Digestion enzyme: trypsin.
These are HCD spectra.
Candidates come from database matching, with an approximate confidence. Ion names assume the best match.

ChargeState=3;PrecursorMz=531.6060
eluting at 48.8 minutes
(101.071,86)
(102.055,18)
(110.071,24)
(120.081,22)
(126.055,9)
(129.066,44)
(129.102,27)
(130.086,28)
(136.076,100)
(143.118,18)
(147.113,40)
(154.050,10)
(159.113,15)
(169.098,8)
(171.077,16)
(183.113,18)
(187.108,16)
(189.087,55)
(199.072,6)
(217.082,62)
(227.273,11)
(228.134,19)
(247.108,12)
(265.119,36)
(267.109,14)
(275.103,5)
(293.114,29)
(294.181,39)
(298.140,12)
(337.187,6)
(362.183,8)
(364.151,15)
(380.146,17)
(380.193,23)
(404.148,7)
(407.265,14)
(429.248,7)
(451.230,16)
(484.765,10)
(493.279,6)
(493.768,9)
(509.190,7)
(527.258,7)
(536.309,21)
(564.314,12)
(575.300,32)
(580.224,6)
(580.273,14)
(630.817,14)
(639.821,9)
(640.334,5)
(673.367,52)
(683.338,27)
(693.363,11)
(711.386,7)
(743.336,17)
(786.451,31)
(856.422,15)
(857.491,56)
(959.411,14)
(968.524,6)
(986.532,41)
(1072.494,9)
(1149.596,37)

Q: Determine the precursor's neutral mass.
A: (m/z − 1.00728) × 3 = 1591.796 Da.

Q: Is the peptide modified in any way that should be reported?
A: The answer is no.

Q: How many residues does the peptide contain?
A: Peptide length = 14 residues.

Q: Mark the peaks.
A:
| m/z | ion |
|---|---|
| 147.113 | y1 +K |
| 294.181 | y2 +F |
| 407.265 | y3 +I |
| 536.309 | y4 +E |
| 673.367 | y5 +H |
| 337.187 | y5++ |
| 786.451 | y6 +L |
| 857.491 | y7 +A |
| 429.248 | y7++ |
| 986.532 | y8 +E |
| 493.768 | y8++ |
| 1149.596 | y9 +Y |
| 575.300 | y9++ |
| 639.821 | y10++ +E |
| 683.338 | y11++ +S |
| 129.066 | b2 +GA |
| 228.134 | b3 +V |
| 129.102 | y1-H2O |
| 130.086 | y1-NH3 |
| 968.524 | y8-H2O |
| 484.765 | y8-H2O++ |
| 630.817 | y10-H2O++ |
| 101.071 | a2 |
| 159.113 | int VS-CO |
| 169.098 | int VS-H2O |
| 187.108 | int VS |
| 189.087 | int SE-CO |
| 199.072 | int SE-H2O |
| 217.082 | int SE |
| 265.119 | int EY-CO |
| 267.109 | int HE |
| 275.103 | int EY-H2O |
| 293.114 | int EY |
| 362.183 | int LHE-H2O |
| 364.151 | int YEA |
| 380.146 | int SEY |
| 380.193 | int LHE |
| 451.230 | int EALH |
| 493.279 | int LHEI |
| 509.190 | int SEYE |
| 527.258 | int HEIF |
| 102.055 | imm E |
| 110.071 | imm H |
| 120.081 | imm F |
| 136.076 | imm Y |

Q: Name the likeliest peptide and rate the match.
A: GAVSEYEALHEIFK, 0.99

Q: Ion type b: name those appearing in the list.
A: b2 and b3.